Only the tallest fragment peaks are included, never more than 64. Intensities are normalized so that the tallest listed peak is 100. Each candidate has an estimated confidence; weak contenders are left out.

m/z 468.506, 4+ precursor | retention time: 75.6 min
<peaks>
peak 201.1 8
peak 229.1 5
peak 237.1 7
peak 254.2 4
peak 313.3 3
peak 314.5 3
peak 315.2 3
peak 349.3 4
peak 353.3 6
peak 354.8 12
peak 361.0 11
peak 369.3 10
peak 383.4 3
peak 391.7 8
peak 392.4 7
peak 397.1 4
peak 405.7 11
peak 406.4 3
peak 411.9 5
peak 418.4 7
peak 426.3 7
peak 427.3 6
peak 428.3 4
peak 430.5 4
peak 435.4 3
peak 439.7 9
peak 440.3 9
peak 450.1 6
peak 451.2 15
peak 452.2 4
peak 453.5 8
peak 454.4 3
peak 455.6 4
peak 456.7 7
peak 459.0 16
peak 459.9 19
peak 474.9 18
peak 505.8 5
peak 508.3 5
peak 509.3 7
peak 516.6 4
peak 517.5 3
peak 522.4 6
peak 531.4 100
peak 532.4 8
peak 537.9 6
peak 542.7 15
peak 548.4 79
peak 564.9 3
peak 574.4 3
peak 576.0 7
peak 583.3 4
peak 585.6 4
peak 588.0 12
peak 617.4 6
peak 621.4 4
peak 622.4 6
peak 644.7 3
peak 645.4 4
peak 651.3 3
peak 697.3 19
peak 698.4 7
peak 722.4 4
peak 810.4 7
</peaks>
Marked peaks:
ion	m/z
y6(2+)	361.0
y8(2+)	474.9
y9(2+)	531.4
y9(3+)	354.8
y10(2+)	588.0
y14(3+)	548.4
b2	229.1
b6	697.3
b7	810.4
b7(2+)	405.7
a2	201.1
b6 iso1	698.4
Hits: {"DLKPENILLDHEGHIK": "99%"}
Formula: C83H135N23O26; Calculated monoisotopic mass: 1869.9949 Da; Share of listed intensity explained: 48%; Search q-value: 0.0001; Measured neutral mass: 1869.995 Da; Residues whose order the peaks leave open: D1-L2, K3-N6, L9-D10, H11-K16

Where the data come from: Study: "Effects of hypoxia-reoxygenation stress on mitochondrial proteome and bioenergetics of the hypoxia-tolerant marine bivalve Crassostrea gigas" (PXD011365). Biological source: Magallana gigas. Recorded for this sample: material: gill mitochondria; extract: phosphoprotein-enriched mitochondrial proteins. Cleaved with trypsin. Frag. method: CID. The fragment scans are low resolution (about ±0.5 m/z).